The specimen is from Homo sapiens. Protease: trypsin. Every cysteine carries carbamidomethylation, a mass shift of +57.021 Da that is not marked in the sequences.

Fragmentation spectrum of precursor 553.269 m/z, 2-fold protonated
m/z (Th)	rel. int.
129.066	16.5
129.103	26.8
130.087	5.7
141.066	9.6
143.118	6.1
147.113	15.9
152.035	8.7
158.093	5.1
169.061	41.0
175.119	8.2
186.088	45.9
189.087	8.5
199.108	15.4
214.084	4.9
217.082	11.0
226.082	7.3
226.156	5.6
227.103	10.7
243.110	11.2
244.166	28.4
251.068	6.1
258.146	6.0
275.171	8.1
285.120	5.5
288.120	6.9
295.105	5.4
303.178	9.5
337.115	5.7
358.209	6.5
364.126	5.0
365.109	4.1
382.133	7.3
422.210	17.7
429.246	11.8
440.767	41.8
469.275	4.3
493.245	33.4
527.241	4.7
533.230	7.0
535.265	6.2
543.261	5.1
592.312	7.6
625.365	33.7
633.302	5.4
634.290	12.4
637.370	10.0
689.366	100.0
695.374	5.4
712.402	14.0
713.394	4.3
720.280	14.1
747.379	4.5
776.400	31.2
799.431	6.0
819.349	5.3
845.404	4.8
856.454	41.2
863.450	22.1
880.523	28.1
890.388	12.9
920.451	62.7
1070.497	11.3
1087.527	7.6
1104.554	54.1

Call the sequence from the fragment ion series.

The precursor at m/z 553.269, charge 2+, has a neutral mass of 1104.523 Da.

y-ion series, C-terminus onward, starting at 19.018 (water plus a proton):
y1 147.113: +128.095 = K
y2 275.171: +128.058 = Q
y3 422.210: +147.039 = M(+15.99)
y4 493.245: +71.035 = A
y5 592.312: +99.067 = V
y6 689.366: +97.054 = P
y7 776.400: +87.034 = S
y9 920.451: +144.051 = possibly G + S
From the last y ion up to MH+: 185.08 = possibly A + N, or G + Q

b series, N-terminal residue first, counted from a proton (1.007):
b2 186.088: +185.081 = possibly A + N, or G + Q
b3 243.110: +57.022 = G

From b 243.110, y 776.400 and the neutral mass: 87.03 = S

So far the sequence reads {185.081}GSSPVAM(ox)QK, with masses in place of the unread parts.

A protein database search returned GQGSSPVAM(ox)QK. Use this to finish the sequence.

Gap 185.081 -> GQ (185.080)
Peptide mass: 1104.523 Da (calculated).

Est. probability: 99%
Fragment assignments: {"689.366": "y6", "920.451": "y9", "186.088": "b2", "856.454": "y9-64", "169.061": "b2-17", "625.365": "y6-64", "493.245": "y4", "776.400": "y7", "129.103": "y1-18", "422.210": "y3", "147.113": "y1", "712.402": "y7-64", "429.246": "y4-64", "243.110": "b3", "275.171": "y2", "592.312": "y5", "226.082": "b3-17", "358.209": "y3-64", "799.431": "y8-64", "258.146": "y2-17", "130.087": "y1-17", "158.093": "a2", "543.261": "PVAM(ox)Q internal"}